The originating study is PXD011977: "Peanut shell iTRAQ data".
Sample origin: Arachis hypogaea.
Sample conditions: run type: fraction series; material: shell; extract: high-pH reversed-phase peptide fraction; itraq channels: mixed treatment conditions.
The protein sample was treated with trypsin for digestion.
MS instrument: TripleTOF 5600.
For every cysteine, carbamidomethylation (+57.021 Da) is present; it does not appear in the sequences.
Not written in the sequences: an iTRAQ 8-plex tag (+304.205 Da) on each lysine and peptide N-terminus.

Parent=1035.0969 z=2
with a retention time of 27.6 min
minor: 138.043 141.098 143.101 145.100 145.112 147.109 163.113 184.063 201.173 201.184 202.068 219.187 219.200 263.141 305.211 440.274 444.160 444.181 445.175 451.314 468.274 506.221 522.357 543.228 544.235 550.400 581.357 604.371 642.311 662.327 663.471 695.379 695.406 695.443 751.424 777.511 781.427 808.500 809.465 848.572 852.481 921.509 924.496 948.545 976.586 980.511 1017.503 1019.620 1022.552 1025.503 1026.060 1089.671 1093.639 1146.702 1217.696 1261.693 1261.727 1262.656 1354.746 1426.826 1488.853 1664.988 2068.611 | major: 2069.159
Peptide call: YLNLPAIQAGSDAK (confidence 0.99)
Modified residues: only the fixed ones
Matched intensity: 26%
Cleavages seen: 10 of 13
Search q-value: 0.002
Observed mass: 2068.179 Da
Residues whose order the peaks leave open: P5-A6, G10-D12
Marked peaks: y1 at 451.314, y2 at 522.357, y5 at 781.427, y6 at 852.481, y10 at 1261.693, y12 at 1488.853, b1 at 468.274, b2 at 581.357, b3 at 695.406, b4 at 808.500, b6 at 976.586, b7 at 1089.671, b8 at 1217.696, a1 at 440.274